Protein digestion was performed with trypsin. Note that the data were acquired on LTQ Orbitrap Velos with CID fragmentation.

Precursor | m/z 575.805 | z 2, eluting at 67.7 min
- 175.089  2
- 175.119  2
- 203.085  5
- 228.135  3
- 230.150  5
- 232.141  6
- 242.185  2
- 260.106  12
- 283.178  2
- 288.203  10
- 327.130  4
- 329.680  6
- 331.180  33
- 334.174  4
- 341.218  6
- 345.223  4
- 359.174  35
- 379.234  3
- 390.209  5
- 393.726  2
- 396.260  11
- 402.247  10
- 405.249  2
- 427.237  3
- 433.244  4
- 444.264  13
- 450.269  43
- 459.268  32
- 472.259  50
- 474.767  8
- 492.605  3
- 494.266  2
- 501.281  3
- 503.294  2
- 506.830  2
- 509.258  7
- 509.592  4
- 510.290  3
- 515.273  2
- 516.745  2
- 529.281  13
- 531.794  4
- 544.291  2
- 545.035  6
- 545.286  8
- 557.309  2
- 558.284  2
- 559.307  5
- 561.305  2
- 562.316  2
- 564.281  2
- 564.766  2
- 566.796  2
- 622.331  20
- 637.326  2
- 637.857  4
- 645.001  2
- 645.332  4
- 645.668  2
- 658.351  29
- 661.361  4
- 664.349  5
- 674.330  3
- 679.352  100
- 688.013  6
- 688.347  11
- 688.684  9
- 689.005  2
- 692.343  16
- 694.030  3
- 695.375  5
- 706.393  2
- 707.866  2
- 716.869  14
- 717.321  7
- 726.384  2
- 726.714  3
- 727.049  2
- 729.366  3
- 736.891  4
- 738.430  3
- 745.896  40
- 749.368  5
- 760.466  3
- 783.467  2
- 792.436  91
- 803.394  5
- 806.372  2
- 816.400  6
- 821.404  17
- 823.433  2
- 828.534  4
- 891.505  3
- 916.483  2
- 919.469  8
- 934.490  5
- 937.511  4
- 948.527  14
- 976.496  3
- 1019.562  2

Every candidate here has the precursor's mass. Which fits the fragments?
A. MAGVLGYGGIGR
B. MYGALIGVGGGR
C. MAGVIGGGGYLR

Choose A, MAGVLGYGGIGR.

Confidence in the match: 0.99
Fragment ions: {"175.089": "a2", "175.119": "y1", "203.085": "b2", "228.135": "int AGV", "232.141": "y2", "260.106": "b3", "331.180": "a4", "334.174": "int LGY", "341.218": "int AGVL", "345.223": "y3", "359.174": "b4", "402.247": "y4", "433.244": "int VLGY", "444.264": "a5", "459.268": "y5", "472.259": "b5", "474.767": "y10++", "510.290": "y11++", "529.281": "b6", "566.796": "p-H2O++", "622.331": "y6", "664.349": "a7", "674.330": "b7-H2O", "679.352": "y7", "692.343": "b7", "749.368": "b8", "792.436": "y8", "891.505": "y9", "919.469": "b10", "948.527": "y10", "976.496": "b11", "1019.562": "y11"}